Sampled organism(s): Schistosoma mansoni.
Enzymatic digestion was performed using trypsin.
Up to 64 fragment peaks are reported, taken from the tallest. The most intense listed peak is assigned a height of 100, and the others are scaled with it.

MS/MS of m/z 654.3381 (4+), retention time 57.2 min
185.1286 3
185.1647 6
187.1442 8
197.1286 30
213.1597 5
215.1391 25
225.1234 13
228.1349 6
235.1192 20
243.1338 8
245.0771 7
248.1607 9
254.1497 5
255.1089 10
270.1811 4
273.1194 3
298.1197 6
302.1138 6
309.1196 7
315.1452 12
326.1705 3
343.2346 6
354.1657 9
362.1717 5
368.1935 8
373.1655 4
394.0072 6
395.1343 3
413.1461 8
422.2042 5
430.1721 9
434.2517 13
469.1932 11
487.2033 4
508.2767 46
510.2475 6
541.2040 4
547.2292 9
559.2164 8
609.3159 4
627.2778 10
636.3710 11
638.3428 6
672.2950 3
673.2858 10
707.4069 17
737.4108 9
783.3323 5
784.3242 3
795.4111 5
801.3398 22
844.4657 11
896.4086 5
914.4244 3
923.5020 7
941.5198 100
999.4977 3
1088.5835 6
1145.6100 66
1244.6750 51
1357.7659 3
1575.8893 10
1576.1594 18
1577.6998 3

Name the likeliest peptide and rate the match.
1. ELEDWQIANGTIVGFPHAKPYTK 0.99

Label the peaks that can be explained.
y8 at 941.5198; y10 at 1145.6100; y11 at 1244.6750; y4 at 508.2767; a2 at 215.1391; b6 at 801.3398; int PH at 235.1192; y6 at 707.4069; int PHAK at 434.2517; b2-18 at 225.1234; int WQ at 315.1452; y5 at 636.3710; y7 at 844.4657; b4-18 at 469.1932; b5 at 673.2858; int NGT-18 at 255.1089; int DWQ at 430.1721; b3-18 at 354.1657; y2 at 248.1607; int EDWQ at 559.2164; b2 at 243.1338; y8-18 at 923.5020; int ED at 245.0771; y9 at 1088.5835; int DW at 302.1138; int IV-28 at 185.1647; b7-18 at 896.4086; int PYT at 362.1717; int IV at 213.1597; b6-18 at 783.3323; b4 at 487.2033; int IVG at 270.1811; y12 at 1357.7659; int NGT at 273.1194; int IA at 185.1286; b7 at 914.4244